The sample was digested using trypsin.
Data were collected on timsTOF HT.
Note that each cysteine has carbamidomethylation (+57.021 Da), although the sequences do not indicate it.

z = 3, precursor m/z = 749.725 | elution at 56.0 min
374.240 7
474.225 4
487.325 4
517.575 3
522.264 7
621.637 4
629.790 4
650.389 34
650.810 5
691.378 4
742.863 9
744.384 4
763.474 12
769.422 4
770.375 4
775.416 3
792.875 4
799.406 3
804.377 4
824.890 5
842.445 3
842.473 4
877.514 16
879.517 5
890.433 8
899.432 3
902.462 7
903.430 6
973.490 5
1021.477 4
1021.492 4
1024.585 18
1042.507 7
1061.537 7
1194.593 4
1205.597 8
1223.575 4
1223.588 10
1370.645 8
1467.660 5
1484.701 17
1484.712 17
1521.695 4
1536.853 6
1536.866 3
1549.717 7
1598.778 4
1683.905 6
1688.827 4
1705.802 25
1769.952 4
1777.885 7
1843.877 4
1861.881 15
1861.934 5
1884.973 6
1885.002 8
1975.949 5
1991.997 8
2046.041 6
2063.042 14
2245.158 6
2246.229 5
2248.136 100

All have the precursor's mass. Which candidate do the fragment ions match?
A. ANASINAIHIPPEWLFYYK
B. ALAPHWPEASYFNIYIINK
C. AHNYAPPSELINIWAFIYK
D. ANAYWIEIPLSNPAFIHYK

B, peptide ALAPHWPEASYFNIYIINK. Looking at matched b and y ions, we get 0 for A, 15 for B, 0 for C and 0 for D.

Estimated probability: 0.99
Labelled peaks: 650.39: y5+, 1024.59: y8+, 1484.70: b13+, 877.51: y7+, 2063.04: y17+, 763.47: y6+, 1223.59: b11+, 742.86: b13++, 1370.65: b12+, 1992.00: y16+, 1042.51: b10-H2O+, 902.46: b8+, 374.24: y3+, 2046.04: y17-NH3+, 1467.66: b13-NH3+, 973.49: b9+, 487.33: y4+, 799.41: b14++